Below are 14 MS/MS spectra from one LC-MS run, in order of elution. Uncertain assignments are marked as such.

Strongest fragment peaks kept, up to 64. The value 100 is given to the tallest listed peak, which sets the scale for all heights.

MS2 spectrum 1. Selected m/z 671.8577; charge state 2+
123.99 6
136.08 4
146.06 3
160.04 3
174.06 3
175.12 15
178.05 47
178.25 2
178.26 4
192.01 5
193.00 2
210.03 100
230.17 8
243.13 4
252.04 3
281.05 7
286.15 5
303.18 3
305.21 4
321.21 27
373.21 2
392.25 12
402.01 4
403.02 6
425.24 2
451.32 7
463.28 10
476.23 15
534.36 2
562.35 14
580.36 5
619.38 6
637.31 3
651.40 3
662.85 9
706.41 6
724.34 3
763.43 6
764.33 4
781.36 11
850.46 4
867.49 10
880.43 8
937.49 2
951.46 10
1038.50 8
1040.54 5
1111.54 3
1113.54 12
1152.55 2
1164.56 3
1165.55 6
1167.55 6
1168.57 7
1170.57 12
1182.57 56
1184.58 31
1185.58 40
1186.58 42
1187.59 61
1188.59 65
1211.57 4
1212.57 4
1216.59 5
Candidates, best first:
  [TMTpro]-SAVGSGSW[Trp->Kynurenin]QR (90%)
Theoretical neutral mass: 1341.6962 Da | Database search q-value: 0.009 | Organism: Mus musculus | Order not shown by the fragments: none
Peak assignments:
123.99 6 ?
136.08 4 ?
146.06 3 ?
160.04 3 ?
174.06 3 ?
175.12 15 y1
178.05 47 ?
178.25 2 ?
178.26 4 ?
192.01 5 ?
193.00 2 ?
210.03 100 ?
230.17 8 ?
243.13 4 ?
252.04 3 ?
281.05 7 ?
286.15 5 y2-NH3
303.18 3 y2
305.21 4 intact tag
321.21 27 ?
373.21 2 ?
392.25 12 b1
402.01 4 ?
403.02 6 ?
425.24 2 ?
451.32 7 ?
463.28 10 b2
476.23 15 y3-NH3
534.36 2 a3
562.35 14 b3
580.36 5 ?
619.38 6 b4
637.31 3 y5
651.40 3 ?
662.85 9 parent-H2O^2
706.41 6 b5
724.34 3 y6
763.43 6 b6
764.33 4 y7-NH3
781.36 11 y7
850.46 4 b7
867.49 10 ?
880.43 8 y8
937.49 2 ?
951.46 10 y9
1038.50 8 ?
1040.54 5 b8
1111.54 3 ?
1113.54 12 ?
1152.55 2 ?
1164.56 3 ?
1165.55 6 ?
1167.55 6 ?
1168.57 7 ?
1170.57 12 ?
1182.57 56 ?
1184.58 31 ?
1185.58 40 ?
1186.58 42 ?
1187.59 61 ?
1188.59 65 ?
1211.57 4 ?
1212.57 4 ?
1216.59 5 ?

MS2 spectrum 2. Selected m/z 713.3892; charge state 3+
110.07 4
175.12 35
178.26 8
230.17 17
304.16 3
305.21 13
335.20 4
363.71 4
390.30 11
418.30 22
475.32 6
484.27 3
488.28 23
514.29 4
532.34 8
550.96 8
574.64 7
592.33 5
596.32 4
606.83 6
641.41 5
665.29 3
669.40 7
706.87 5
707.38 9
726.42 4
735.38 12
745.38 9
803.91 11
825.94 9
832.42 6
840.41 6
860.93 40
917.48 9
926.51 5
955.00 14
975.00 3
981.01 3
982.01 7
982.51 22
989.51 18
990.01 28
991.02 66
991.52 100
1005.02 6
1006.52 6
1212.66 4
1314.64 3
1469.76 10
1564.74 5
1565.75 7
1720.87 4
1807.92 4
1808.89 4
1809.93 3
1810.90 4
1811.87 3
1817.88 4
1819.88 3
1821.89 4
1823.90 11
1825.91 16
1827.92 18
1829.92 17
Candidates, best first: no confident match

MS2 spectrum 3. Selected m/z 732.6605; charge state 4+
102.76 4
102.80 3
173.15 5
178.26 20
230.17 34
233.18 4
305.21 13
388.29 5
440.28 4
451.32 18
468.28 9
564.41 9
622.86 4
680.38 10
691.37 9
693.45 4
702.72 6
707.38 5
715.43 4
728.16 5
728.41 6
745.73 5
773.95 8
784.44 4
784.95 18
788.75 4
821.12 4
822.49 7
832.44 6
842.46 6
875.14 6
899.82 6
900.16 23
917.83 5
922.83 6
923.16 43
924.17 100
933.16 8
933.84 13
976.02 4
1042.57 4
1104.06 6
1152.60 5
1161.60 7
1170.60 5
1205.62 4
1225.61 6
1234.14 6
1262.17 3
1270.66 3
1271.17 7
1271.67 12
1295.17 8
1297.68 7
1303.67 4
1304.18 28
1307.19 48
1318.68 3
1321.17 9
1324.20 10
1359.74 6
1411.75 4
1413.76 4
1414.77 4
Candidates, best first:
  [TMTpro]-YSQK[TMTpro]EDK[TMTpro]YEEEIK[TMTpro] plus a sodium ion in place of a proton (+21.982 Da), site not determined (90%)
Peak assignments:
102.76 4 ?
102.80 3 ?
173.15 5 ?
178.26 20 ?
230.17 34 ?
233.18 4 ?
305.21 13 intact tag
388.29 5 ?
440.28 4 a1
451.32 18 y1
468.28 9 b1
564.41 9 y2
622.86 4 b5^2
680.38 10 b6^2
691.37 9 ?
693.45 4 y3
702.72 6 ?
707.38 5 ?
715.43 4 ?
728.16 5 parent-H2O^4
728.41 6 parent-NH3^4
745.73 5 b10^3
773.95 8 ?
784.44 4 ?
784.95 18 y7^2
788.75 4 b11^3
821.12 4 ?
822.49 7 ?
832.44 6 ?
842.46 6 y8^2
875.14 6 ?
899.82 6 ?
900.16 23 ?
917.83 5 ?
922.83 6 ?
923.16 43 ?
924.17 100 ?
933.16 8 ?
933.84 13 ?
976.02 4 ?
1042.57 4 b9^2
1104.06 6 ?
1152.60 5 ?
1161.60 7 ?
1170.60 5 ?
1205.62 4 ?
1225.61 6 ?
1234.14 6 ?
1262.17 3 ?
1270.66 3 ?
1271.17 7 ?
1271.67 12 ?
1295.17 8 ?
1297.68 7 ?
1303.67 4 ?
1304.18 28 ?
1307.19 48 ?
1318.68 3 ?
1321.17 9 ?
1324.20 10 ?
1359.74 6 b6
1411.75 4 ?
1413.76 4 ?
1414.77 4 ?

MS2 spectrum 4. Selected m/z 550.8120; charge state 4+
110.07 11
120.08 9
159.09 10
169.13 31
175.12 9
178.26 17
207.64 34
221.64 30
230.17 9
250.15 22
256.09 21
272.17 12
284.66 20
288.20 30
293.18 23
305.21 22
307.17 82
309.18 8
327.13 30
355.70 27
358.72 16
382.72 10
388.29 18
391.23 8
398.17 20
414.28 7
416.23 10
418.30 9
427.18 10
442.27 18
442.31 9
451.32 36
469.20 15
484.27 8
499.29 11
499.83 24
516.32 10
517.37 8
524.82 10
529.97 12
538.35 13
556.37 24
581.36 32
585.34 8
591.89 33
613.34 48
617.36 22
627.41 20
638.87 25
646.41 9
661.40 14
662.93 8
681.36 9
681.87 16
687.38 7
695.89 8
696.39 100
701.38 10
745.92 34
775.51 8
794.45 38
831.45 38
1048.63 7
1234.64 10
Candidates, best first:
  [TMTpro]-HGNPVDDIC[Carbamidomethyl]IAK[TMTpro]PR (99%)
Theoretical neutral mass: 2199.2080 Da | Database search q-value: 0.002 | Organism: Mus musculus | Order not shown by the fragments: C9-I10, A11-K12
Peak assignments:
110.07 11 H immonium
120.08 9 ?
159.09 10 ?
169.13 31 ?
175.12 9 y1
178.26 17 ?
207.64 34 ?
221.64 30 b1^2
230.17 9 ?
250.15 22 b2^2
256.09 21 ?
272.17 12 y2
284.66 20 ?
288.20 30 ?
293.18 23 ?
305.21 22 intact tag
307.17 82 b3^2
309.18 8 ?
327.13 30 ?
355.70 27 b4^2
358.72 16 ?
382.72 10 ?
388.29 18 ?
391.23 8 ?
398.17 20 ?
414.28 7 a1
416.23 10 ?
418.30 9 ?
427.18 10 internal PVDD
442.27 18 b1
442.31 9 ?
451.32 36 ?
469.20 15 ?
484.27 8 ?
499.29 11 b2
499.83 24 ?
516.32 10 ?
517.37 8 ?
524.82 10 y6^2
529.97 12 y11^3
538.35 13 ?
556.37 24 ?
581.36 32 y7^2
585.34 8 a3
591.89 33 ?
613.34 48 b3
617.36 22 ?
627.41 20 ?
638.87 25 y8^2
646.41 9 ?
661.40 14 ?
662.93 8 ?
681.36 9 ?
681.87 16 ?
687.38 7 y9-H2O^2
695.89 8 ?
696.39 100 y9^2
701.38 10 ?
745.92 34 y10^2
775.51 8 y4
794.45 38 y11^2
831.45 38 ?
1048.63 7 y6
1234.64 10 ?

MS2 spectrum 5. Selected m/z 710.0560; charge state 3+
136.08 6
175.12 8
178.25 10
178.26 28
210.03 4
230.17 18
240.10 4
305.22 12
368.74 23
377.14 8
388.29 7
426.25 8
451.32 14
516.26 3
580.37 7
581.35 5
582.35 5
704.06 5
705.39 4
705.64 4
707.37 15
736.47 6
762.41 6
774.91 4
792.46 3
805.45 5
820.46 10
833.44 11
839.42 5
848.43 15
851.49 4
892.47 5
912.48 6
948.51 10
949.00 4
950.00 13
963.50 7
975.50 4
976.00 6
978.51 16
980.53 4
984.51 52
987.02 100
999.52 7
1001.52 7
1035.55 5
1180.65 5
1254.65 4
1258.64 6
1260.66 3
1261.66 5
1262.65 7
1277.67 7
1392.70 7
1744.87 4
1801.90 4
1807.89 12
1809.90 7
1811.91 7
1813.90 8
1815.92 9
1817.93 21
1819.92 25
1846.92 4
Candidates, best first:
  [TMTpro]-QQ[Ammonia-loss]YLQSIEDREK[TMTpro] (35%)
  [TMTpro]-Q[Ammonia-loss]QYLQSIEDREK[TMTpro] (35%)
The site of the modification is ambiguous.
Peak assignments, assuming the first:
136.08 6 Y immonium
175.12 8 ?
178.25 10 ?
178.26 28 ?
210.03 4 ?
230.17 18 ?
240.10 4 ?
305.22 12 intact tag
368.74 23 y3^2
377.14 8 ?
388.29 7 ?
426.25 8 y4^2
451.32 14 y1
516.26 3 ?
580.37 7 y2
581.35 5 ?
582.35 5 ?
704.06 5 parent-H2O^3
705.39 4 ?
705.64 4 ?
707.37 15 b3
736.47 6 y3
762.41 6 ?
774.91 4 b10^2
792.46 3 a4
805.45 5 ?
820.46 10 b4
833.44 11 ?
839.42 5 b11^2
848.43 15 ?
851.49 4 y4
892.47 5 ?
912.48 6 ?
948.51 10 b5
949.00 4 ?
950.00 13 ?
963.50 7 y5-NH3
975.50 4 ?
976.00 6 ?
978.51 16 ?
980.53 4 y5
984.51 52 ?
987.02 100 ?
999.52 7 ?
1001.52 7 ?
1035.55 5 b6
1180.65 5 y7
1254.65 4 ?
1258.64 6 ?
1260.66 3 b8-NH3
1261.66 5 b8-NH3 M+1
1262.65 7 b8-NH3 M+2
1277.67 7 b8
1392.70 7 b9
1744.87 4 ?
1801.90 4 ?
1807.89 12 ?
1809.90 7 ?
1811.91 7 ?
1813.90 8 ?
1815.92 9 ?
1817.93 21 ?
1819.92 25 ?
1846.92 4 ?

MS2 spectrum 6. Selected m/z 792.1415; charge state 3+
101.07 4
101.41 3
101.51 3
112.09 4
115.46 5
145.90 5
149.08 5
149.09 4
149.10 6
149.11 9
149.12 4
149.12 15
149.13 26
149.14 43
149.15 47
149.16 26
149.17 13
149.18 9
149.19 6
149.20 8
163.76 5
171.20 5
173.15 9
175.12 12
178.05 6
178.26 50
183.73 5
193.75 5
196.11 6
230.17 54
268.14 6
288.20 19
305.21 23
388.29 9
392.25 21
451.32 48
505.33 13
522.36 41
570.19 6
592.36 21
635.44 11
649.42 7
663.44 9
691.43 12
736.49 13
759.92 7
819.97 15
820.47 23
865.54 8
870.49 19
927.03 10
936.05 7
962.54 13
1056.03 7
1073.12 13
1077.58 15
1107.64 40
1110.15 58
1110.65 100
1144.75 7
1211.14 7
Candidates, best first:
  [TMTpro]-SISVQ[Deamidated]QEK[TMTpro]ETIAK[TMTpro] (95%)
Theoretical neutral mass: 2373.3937 Da | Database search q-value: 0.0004 | Organism: Mus musculus | Order not shown by the fragments: Q6-E7
Peak assignments:
101.07 4 Q immonium
101.41 3 ?
101.51 3 ?
112.09 4 ?
115.46 5 ?
145.90 5 ?
149.08 5 ?
149.09 4 ?
149.10 6 ?
149.11 9 ?
149.12 4 ?
149.12 15 ?
149.13 26 ?
149.14 43 ?
149.15 47 ?
149.16 26 ?
149.17 13 ?
149.18 9 ?
149.19 6 ?
149.20 8 ?
163.76 5 ?
171.20 5 ?
173.15 9 ?
175.12 12 ?
178.05 6 ?
178.26 50 ?
183.73 5 ?
193.75 5 ?
196.11 6 ?
230.17 54 ?
268.14 6 ?
288.20 19 ?
305.21 23 intact tag
388.29 9 ?
392.25 21 b1
451.32 48 y1
505.33 13 b2
522.36 41 y2
570.19 6 ?
592.36 21 b3
635.44 11 y3
649.42 7 y6^2
663.44 9 a4
691.43 12 b4
736.49 13 y4
759.92 7 ?
819.97 15 b9^2
820.47 23 b5
865.54 8 y5
870.49 19 b10^2
927.03 10 b11^2
936.05 7 ?
962.54 13 b12^2
1056.03 7 ?
1073.12 13 ?
1077.58 15 b7
1107.64 40 ?
1110.15 58 ?
1110.65 100 ?
1144.75 7 ?
1211.14 7 ?

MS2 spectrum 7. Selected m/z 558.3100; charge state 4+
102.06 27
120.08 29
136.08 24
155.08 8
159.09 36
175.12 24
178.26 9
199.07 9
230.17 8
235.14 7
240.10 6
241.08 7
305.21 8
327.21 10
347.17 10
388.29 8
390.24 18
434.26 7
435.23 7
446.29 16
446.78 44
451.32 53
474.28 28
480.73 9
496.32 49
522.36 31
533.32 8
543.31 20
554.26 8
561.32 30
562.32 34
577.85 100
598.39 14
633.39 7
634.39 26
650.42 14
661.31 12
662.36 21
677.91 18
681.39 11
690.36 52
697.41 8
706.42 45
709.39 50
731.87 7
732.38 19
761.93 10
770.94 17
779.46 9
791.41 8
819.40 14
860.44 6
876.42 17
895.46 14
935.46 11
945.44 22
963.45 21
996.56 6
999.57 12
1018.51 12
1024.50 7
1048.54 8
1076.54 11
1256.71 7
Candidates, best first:
  RLGFSEEGSLYVLK[TMTpro]GDR (99%)
Theoretical neutral mass: 2229.2078 Da | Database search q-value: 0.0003 | Organism: Mus musculus | Order not shown by the fragments: R1-G3, G15-D16
Peak assignments:
102.06 27 E immonium
120.08 29 F immonium
136.08 24 Y immonium
155.08 8 ?
159.09 36 ?
175.12 24 y1
178.26 9 ?
199.07 9 ?
230.17 8 ?
235.14 7 ?
240.10 6 ?
241.08 7 ?
305.21 8 intact tag
327.21 10 b3
347.17 10 y3
388.29 8 ?
390.24 18 y4^2
434.26 7 ?
435.23 7 ?
446.29 16 a4
446.78 44 y5^2
451.32 53 ?
474.28 28 b4
480.73 9 ?
496.32 49 y6^2
522.36 31 ?
533.32 8 a5
543.31 20 b5-H2O
554.26 8 ?
561.32 30 b5
562.32 34 ?
577.85 100 y7^2
598.39 14 ?
633.39 7 ?
634.39 26 y8^2
650.42 14 ?
661.31 12 ?
662.36 21 a6
677.91 18 y9^2
681.39 11 ?
690.36 52 b6
697.41 8 y10-H2O^2
706.42 45 y10^2
709.39 50 ?
731.87 7 ?
732.38 19 ?
761.93 10 y11-H2O^2
770.94 17 y11^2
779.46 9 ?
791.41 8 a7
819.40 14 b7
860.44 6 ?
876.42 17 b8
895.46 14 ?
935.46 11 a9
945.44 22 b9-H2O
963.45 21 b9
996.56 6 ?
999.57 12 ?
1018.51 12 ?
1024.50 7 ?
1048.54 8 a10
1076.54 11 b10
1256.71 7 ?

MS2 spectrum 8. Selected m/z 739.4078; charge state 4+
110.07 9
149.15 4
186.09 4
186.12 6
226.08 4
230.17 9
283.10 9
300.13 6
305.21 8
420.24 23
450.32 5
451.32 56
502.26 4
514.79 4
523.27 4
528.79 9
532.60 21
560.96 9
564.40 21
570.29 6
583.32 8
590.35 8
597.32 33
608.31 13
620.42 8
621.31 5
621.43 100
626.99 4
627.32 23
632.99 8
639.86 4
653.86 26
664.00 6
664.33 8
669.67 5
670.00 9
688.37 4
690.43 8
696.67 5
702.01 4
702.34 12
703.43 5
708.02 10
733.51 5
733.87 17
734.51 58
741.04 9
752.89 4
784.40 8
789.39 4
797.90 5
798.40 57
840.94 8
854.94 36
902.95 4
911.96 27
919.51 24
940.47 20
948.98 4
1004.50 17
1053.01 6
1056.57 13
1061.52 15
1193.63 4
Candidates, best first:
  [TMTpro]-N[Deamidated]GLLTDHHIC[Carbamidomethyl]EINGQNVIGLK[TMTpro] (99%)
Theoretical neutral mass: 2953.5941 Da | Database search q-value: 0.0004 | Organism: Mus musculus | Order not shown by the fragments: G2-L3, T5-D6
Peak assignments:
110.07 9 H immonium
149.15 4 ?
186.09 4 internal GQ
186.12 6 ?
226.08 4 ?
230.17 9 ?
283.10 9 ?
300.13 6 internal NGQ
305.21 8 intact tag
420.24 23 b1
450.32 5 ?
451.32 56 y1
502.26 4 ?
514.79 4 ?
523.27 4 ?
528.79 9 b7^2
532.60 21 b11^3
560.96 9 ?
564.40 21 y2
570.29 6 b12^3
583.32 8 ?
590.35 8 b3
597.32 33 b8^2
608.31 13 b13^3
620.42 8 ?
621.31 5 ?
621.43 100 y3
626.99 4 ?
627.32 23 b14^3
632.99 8 ?
639.86 4 ?
653.86 26 b9^2
664.00 6 ?
664.33 8 ?
669.67 5 ?
670.00 9 b15^3
688.37 4 ?
690.43 8 ?
696.67 5 ?
702.01 4 ?
702.34 12 ?
703.43 5 b4
708.02 10 b16^3
733.51 5 ?
733.87 17 b10^2
734.51 58 y4
741.04 9 b17^3
752.89 4 ?
784.40 8 ?
789.39 4 b11-H2O^2
797.90 5 ?
798.40 57 b11^2
840.94 8 ?
854.94 36 b12^2
902.95 4 b13-H2O^2
911.96 27 b13^2
919.51 24 b6
940.47 20 b14^2
948.98 4 ?
1004.50 17 b15^2
1053.01 6 b16-NH3^2
1056.57 13 b7
1061.52 15 b16^2
1193.63 4 b8

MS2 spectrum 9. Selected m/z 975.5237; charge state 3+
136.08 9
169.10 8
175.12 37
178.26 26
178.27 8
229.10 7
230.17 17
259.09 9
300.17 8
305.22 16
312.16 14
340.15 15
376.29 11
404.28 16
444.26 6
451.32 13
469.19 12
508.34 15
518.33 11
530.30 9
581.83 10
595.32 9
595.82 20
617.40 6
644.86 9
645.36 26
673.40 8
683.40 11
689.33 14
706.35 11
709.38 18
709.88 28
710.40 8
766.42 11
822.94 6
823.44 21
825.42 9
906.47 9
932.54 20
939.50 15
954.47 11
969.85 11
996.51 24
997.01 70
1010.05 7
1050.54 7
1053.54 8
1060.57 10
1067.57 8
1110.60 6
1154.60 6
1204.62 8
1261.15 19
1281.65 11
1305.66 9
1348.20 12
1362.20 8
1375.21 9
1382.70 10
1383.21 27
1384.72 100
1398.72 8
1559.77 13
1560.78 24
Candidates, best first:
  [TMTpro]-VNVTVDYIRPASPATETVPAFSER picked at isotope +1 (35%)
Peak assignments:
136.08 9 Y immonium
169.10 8 ?
175.12 37 y1
178.26 26 ?
178.27 8 ?
229.10 7 ?
230.17 17 ?
259.09 9 ?
300.17 8 ?
305.22 16 intact tag
312.16 14 ?
340.15 15 ?
376.29 11 a1
404.28 16 b1
444.26 6 ?
451.32 13 ?
469.19 12 ?
508.34 15 ?
518.33 11 b2
530.30 9 ?
581.83 10 ?
595.32 9 ?
595.82 20 ?
617.40 6 b3
644.86 9 ?
645.36 26 ?
673.40 8 ?
683.40 11 ?
689.33 14 y6-NH3
706.35 11 y6
709.38 18 ?
709.88 28 ?
710.40 8 ?
766.42 11 ?
822.94 6 ?
823.44 21 ?
825.42 9 ?
906.47 9 y8
932.54 20 b6
939.50 15 ?
954.47 11 ?
969.85 11 ?
996.51 24 y18^2
997.01 70 y18^2 M+1
1010.05 7 ?
1050.54 7 ?
1053.54 8 ?
1060.57 10 ?
1067.57 8 ?
1110.60 6 ?
1154.60 6 ?
1204.62 8 ?
1261.15 19 ?
1281.65 11 ?
1305.66 9 ?
1348.20 12 ?
1362.20 8 ?
1375.21 9 b23^2
1382.70 10 ?
1383.21 27 ?
1384.72 100 ?
1398.72 8 ?
1559.77 13 y15
1560.78 24 y15 M+1

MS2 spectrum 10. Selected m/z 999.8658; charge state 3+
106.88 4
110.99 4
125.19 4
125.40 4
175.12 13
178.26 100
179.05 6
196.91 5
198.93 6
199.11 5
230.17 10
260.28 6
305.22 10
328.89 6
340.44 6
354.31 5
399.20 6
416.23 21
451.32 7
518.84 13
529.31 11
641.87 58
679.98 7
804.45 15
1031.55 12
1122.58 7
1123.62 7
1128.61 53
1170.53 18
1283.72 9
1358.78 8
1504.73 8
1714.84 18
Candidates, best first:
  [TMTpro]-K[TMTpro]GLEMDPIDC[Carbamidomethyl]TPPEYILPGSR picked at isotope +1 (90%)
Theoretical neutral mass: 2995.5644 Da | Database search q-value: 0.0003 | Organism: Mus musculus | Order not shown by the fragments: K1-E4, M5-D6, P7-D9, C10-T11, P13-I16, P18-S20
Peak assignments:
106.88 4 ?
110.99 4 ?
125.19 4 ?
125.40 4 ?
175.12 13 y1
178.26 100 ?
179.05 6 ?
196.91 5 ?
198.93 6 ?
199.11 5 ?
230.17 10 ?
260.28 6 ?
305.22 10 intact tag
328.89 6 ?
340.44 6 ?
354.31 5 ?
399.20 6 y4-NH3
416.23 21 y4
451.32 7 ?
518.84 13 b4^2
529.31 11 y5
641.87 58 b6^2
679.98 7 ?
804.45 15 b9^2
1031.55 12 y9
1122.58 7 ?
1123.62 7 ?
1128.61 53 y10
1170.53 18 ?
1283.72 9 ?
1358.78 8 ?
1504.73 8 ?
1714.84 18 y15

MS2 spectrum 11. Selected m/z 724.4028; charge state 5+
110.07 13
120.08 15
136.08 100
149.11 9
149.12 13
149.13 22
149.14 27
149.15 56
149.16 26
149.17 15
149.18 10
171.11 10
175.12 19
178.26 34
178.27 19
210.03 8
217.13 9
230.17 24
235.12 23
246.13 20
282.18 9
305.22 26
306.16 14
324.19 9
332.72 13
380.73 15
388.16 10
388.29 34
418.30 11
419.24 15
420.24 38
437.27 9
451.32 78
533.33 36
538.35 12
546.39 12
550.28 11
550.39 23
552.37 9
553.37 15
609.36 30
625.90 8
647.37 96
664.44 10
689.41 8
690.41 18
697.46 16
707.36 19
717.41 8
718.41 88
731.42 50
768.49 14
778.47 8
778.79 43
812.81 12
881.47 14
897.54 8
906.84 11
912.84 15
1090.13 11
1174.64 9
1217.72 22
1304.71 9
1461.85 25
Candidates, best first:
  [TMTpro]-DINAYN[Deamidated]GETPTEK[TMTpro]LPFPIIDDK[TMTpro]GR picked at isotope +1 (75%)
  [TMTpro]-DINAYNGETPTEK[TMTpro]LPFPIIDDK[TMTpro]GR picked at isotope +2 (15%)
The 1 Da shift has two readings: isotope or deamidation.
Organism: Mus musculus
Peak assignments, assuming the first:
110.07 13 ?
120.08 15 F immonium
136.08 100 Y immonium
149.11 9 ?
149.12 13 ?
149.13 22 ?
149.14 27 ?
149.15 56 ?
149.16 26 ?
149.17 15 ?
149.18 10 ?
171.11 10 ?
175.12 19 y1
178.26 34 ?
178.27 19 ?
210.03 8 ?
217.13 9 ?
230.17 24 ?
235.12 23 ?
246.13 20 ?
282.18 9 ?
305.22 26 intact tag
306.16 14 ?
324.19 9 ?
332.72 13 y3^2
380.73 15 ?
388.16 10 ?
388.29 34 ?
418.30 11 ?
419.24 15 ?
420.24 38 b1
437.27 9 ?
451.32 78 ?
533.33 36 b2
538.35 12 ?
546.39 12 internal K[TMTpro]L
550.28 11 ?
550.39 23 ?
552.37 9 ?
553.37 15 ?
609.36 30 y8^2
625.90 8 ?
647.37 96 b3
664.44 10 y3
689.41 8 ?
690.41 18 a4
697.46 16 ?
707.36 19 ?
717.41 8 ?
718.41 88 b4
731.42 50 y10^2
768.49 14 ?
778.47 8 ?
778.79 43 y15^3
812.81 12 ?
881.47 14 b5
897.54 8 ?
906.84 11 ?
912.84 15 y19^3
1090.13 11 ?
1174.64 9 ?
1217.72 22 y8
1304.71 9 ?
1461.85 25 y10

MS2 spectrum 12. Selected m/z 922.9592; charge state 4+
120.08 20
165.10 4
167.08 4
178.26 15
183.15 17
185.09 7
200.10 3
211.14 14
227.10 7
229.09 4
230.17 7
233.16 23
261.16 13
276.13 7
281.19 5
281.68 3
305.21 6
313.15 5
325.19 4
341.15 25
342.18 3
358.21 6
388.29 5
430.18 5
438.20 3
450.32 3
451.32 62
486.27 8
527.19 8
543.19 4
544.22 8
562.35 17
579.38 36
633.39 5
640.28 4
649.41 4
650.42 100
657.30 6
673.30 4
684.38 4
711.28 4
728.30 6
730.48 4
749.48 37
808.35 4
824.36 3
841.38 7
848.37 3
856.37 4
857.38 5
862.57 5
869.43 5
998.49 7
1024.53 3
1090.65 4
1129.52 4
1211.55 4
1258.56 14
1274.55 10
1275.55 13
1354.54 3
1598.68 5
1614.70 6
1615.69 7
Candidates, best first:
  FILDGWHEMEPENPLFQPSPSM[Oxidation]NNLVAQK[TMTpro] (60%)
  FILDGWHEMEP[Oxidation]ENPLFQPSPSMNNLVAQK[TMTpro] (10%)
  FILDGWHEMEPENPLFQP[Oxidation]SPSMNNLVAQK[TMTpro] (5%)
  FILDGWHEMEPENPLFQPSP[Oxidation]SMNNLVAQK[TMTpro] (5%)
The site of the modification is ambiguous.
Peak assignments, assuming the first:
120.08 20 F immonium
165.10 4 ?
167.08 4 internal PS-H2O
178.26 15 ?
183.15 17 internal PL-CO
185.09 7 internal PS
200.10 3 internal AQ
211.14 14 internal PL
227.10 7 internal EP
229.09 4 internal NN
230.17 7 ?
233.16 23 a2
261.16 13 b2
276.13 7 internal FQ
281.19 5 ?
281.68 3 y2-NH3^2
305.21 6 intact tag
313.15 5 internal QPS
325.19 4 internal NPL
341.15 25 internal PEN
342.18 3 internal NNL
358.21 6 internal PLF
388.29 5 ?
430.18 5 ?
438.20 3 internal PENP
450.32 3 ?
451.32 62 y1
486.27 8 internal PLFQ
527.19 8 internal HEME
543.19 4 ?
544.22 8 ?
562.35 17 y2-NH3
579.38 36 y2
633.39 5 y3-NH3
640.28 4 ?
649.41 4 ?
650.42 100 y3
657.30 6 ?
673.30 4 internal PSM[Oxidation]NNL
684.38 4 ?
711.28 4 ?
728.30 6 ?
730.48 4 ?
749.48 37 y4
808.35 4 ?
824.36 3 ?
841.38 7 ?
848.37 3 b14^2
856.37 4 ?
857.38 5 ?
862.57 5 y5
869.43 5 b7
998.49 7 ?
1024.53 3 ?
1090.65 4 y7
1129.52 4 b9
1211.55 4 ?
1258.56 14 b10
1274.55 10 ?
1275.55 13 ?
1354.54 3 ?
1598.68 5 b13
1614.70 6 ?
1615.69 7 ?

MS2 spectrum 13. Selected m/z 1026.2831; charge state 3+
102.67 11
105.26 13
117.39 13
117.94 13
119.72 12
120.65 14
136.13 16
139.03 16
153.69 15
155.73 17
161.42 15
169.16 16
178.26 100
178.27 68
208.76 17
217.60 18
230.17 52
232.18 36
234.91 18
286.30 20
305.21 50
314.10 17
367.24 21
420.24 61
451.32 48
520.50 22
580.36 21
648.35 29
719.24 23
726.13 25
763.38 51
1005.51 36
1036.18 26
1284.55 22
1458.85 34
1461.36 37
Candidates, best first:
  [TMTpro]-DIDDLELTLAK[TMTpro]VEK[TMTpro]EK[TMTpro] picked at isotope +1 (90%)
Theoretical neutral mass: 3074.8221 Da | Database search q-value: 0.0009 | Order not shown by the fragments: I2-D3, L5-E6, L7-K14
Peak assignments:
102.67 11 ?
105.26 13 ?
117.39 13 ?
117.94 13 ?
119.72 12 ?
120.65 14 ?
136.13 16 ?
139.03 16 ?
153.69 15 ?
155.73 17 ?
161.42 15 ?
169.16 16 ?
178.26 100 ?
178.27 68 ?
208.76 17 ?
217.60 18 ?
230.17 52 ?
232.18 36 ?
234.91 18 ?
286.30 20 ?
305.21 50 intact tag
314.10 17 ?
367.24 21 ?
420.24 61 b1
451.32 48 y1
520.50 22 ?
580.36 21 y2
648.35 29 b3
719.24 23 ?
726.13 25 ?
763.38 51 b4
1005.51 36 b6
1036.18 26 y10^2
1284.55 22 ?
1458.85 34 ?
1461.36 37 ?

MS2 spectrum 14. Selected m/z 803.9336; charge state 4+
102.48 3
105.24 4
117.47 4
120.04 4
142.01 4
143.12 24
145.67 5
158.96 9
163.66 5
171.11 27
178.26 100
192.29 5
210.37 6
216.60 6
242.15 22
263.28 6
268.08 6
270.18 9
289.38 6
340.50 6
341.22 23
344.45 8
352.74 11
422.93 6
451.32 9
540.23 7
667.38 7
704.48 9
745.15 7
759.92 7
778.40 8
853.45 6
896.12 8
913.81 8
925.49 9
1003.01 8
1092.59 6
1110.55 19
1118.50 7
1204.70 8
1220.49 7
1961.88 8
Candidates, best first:
  AVAVVAQQLLSQGEHYWEVEVGDK[TMTpro]PR (90%)
Theoretical neutral mass: 3211.6951 Da | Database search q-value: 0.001 | Organism: Mus musculus | Order not shown by the fragments: A1-V2, V5-L9, S11-Q12, G13-Y16, W17-D23, K24-R26
Peak assignments:
102.48 3 ?
105.24 4 ?
117.47 4 ?
120.04 4 ?
142.01 4 ?
143.12 24 a2
145.67 5 ?
158.96 9 ?
163.66 5 ?
171.11 27 b2
178.26 100 ?
192.29 5 ?
210.37 6 ?
216.60 6 ?
242.15 22 b3
263.28 6 ?
268.08 6 ?
270.18 9 internal VAV
289.38 6 ?
340.50 6 ?
341.22 23 b4
344.45 8 ?
352.74 11 y3^2
422.93 6 ?
451.32 9 ?
540.23 7 ?
667.38 7 ?
704.48 9 y3
745.15 7 ?
759.92 7 y10^2
778.40 8 y17^3
853.45 6 ?
896.12 8 ?
913.81 8 ?
925.49 9 ?
1003.01 8 y14^2
1092.59 6 ?
1110.55 19 y16^2
1118.50 7 ?
1204.70 8 ?
1220.49 7 ?
1961.88 8 ?

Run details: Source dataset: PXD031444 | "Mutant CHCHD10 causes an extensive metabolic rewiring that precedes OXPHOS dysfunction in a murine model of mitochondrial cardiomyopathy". The sample was taken from Mus musculus. Experimental condition: material: heart. Digestion protease: trypsin. Data were collected with HCD fragmentation on Orbitrap Fusion Lumos.